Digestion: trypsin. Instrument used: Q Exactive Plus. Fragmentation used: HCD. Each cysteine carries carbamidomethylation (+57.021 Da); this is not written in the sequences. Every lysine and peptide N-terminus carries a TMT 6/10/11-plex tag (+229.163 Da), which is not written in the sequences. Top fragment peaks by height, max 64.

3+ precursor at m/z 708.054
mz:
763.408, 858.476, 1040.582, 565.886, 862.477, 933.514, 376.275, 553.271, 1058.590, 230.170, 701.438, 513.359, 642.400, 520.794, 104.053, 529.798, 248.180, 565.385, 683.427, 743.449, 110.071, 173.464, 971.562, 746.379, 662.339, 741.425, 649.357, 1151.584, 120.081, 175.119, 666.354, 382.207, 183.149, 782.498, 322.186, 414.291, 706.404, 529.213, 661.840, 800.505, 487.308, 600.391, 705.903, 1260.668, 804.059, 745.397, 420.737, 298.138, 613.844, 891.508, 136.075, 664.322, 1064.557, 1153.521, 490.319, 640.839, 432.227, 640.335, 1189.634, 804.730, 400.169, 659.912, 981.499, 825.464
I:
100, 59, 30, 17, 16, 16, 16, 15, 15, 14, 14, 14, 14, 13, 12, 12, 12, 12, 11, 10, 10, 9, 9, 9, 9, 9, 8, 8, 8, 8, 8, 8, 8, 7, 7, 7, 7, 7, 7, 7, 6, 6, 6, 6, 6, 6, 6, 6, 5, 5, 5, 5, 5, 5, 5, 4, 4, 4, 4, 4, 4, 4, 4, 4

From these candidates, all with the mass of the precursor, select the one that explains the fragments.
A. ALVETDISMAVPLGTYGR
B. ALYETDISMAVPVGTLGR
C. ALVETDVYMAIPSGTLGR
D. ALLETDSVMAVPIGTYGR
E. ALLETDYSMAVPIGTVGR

A.

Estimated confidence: 99%
Labelled peaks:
mz,ion
175.119,y1
553.271,y5
666.354,y6
763.408,y7
382.207,y7++
862.477,y8
933.514,y9
1064.557,y10
1151.584,y11
414.291,b2
513.359,b3
642.400,b4
743.449,b5
858.476,b6
971.562,b7
1058.590,b8
1189.634,b9
1260.668,b10
745.397,y7-H2O
746.379,y7-NH3
1040.582,b8-H2O
104.053,immonium M
136.075,immonium Y
230.170,intact tag